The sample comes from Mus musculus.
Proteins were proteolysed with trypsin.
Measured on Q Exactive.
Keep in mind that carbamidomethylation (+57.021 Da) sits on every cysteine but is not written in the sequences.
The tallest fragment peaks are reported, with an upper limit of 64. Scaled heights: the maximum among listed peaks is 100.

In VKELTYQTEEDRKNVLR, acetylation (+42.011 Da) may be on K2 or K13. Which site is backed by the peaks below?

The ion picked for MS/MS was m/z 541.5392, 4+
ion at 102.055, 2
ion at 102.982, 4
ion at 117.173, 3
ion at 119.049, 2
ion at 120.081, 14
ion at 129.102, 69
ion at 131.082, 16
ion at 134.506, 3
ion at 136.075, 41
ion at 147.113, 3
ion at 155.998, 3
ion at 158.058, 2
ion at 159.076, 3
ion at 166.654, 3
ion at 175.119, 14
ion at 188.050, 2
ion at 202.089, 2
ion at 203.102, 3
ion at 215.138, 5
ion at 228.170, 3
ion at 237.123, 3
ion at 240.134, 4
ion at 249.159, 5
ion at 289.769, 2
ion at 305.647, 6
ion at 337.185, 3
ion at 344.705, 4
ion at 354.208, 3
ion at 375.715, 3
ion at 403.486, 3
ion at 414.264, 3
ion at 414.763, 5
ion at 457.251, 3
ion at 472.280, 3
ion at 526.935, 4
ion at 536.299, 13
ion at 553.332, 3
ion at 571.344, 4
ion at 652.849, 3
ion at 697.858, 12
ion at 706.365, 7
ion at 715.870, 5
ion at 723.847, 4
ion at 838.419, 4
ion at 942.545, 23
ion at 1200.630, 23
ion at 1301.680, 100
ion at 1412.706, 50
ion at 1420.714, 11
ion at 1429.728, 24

The modification resides on K13; written in full, VKELTYQTEEDRK[Acetyl]NVLR. Ion(s) y9 at 1200.630, y10 at 1301.680 and y11 at 1429.728: match for K13, no match for K2.

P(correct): 0.99
Interpreted peaks: {"175.119": "y1", "414.264": "y6(2+)", "942.545": "y7", "536.299": "y8(2+)", "1200.630": "y9", "1301.680": "y10", "1429.728": "y11", "228.170": "b2", "571.344": "b5", "1412.706": "y11-NH3", "706.365": "y11-H2O(2+)", "838.419": "y13-H2O(2+)", "553.332": "b5-H2O", "215.138": "LT internal", "472.280": "KELT internal", "102.055": "imm. E", "136.075": "imm. Y"}